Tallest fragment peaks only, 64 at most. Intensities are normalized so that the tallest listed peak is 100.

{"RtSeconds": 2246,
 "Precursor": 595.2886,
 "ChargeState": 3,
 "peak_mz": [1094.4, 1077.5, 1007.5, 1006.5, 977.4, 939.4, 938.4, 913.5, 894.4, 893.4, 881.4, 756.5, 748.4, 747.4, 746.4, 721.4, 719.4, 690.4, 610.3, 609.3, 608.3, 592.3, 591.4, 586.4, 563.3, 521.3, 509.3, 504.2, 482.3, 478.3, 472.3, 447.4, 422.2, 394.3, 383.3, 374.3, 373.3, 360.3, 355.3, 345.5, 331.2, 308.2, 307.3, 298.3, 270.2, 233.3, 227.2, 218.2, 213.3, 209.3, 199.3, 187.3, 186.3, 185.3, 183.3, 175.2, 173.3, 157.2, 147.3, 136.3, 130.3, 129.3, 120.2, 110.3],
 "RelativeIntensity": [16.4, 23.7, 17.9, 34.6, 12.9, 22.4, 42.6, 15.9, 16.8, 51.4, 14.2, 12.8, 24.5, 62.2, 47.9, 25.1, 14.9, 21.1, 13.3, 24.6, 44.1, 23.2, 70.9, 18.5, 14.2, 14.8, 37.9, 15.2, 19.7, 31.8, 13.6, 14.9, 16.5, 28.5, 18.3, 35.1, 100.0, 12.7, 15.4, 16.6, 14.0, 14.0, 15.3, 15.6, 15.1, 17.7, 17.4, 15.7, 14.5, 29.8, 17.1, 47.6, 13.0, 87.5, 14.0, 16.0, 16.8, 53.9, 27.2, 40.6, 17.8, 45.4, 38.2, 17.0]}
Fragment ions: 147.3 [y1], 209.3 [b2], 307.3 [y2], 394.3 [y3], 478.3 [b5], 509.3 [y4], 563.3 [a6], 591.4 [b6], 592.3 [b6 isotope], 608.3 [y5], 690.4 [b7], 721.4 [y6], 747.4 [b8], 748.4 [b8 isotope], 881.4 [y7], 938.4 [y8], 939.4 [y8 isotope], 1077.5 [y10-NH3], 1094.4 [y10]
Possible sequences:
* HAPGDLVGVGC(cam)IVDSC(cam)K (0.99)
PTMs: carbamidomethylation on C11 and carbamidomethylation on C16; Elemental formula: C74H122N22O25S2; Calculated monoisotopic mass: 1782.8393 Da; Share of listed intensity explained: 34%; Organism: Escherichia coli; Stretches of unproven order: H1-A2, P3-D5

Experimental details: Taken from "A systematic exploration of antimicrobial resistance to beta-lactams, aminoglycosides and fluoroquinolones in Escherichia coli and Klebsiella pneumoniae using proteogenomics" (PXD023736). Sample from Escherichia coli. Proteins were cut into peptides with trypsin. Fragmentation by HCD; spectra measured on Orbitrap Fusion Lumos. Low-resolution MS/MS; allow 0.5 m/z on fragment masses.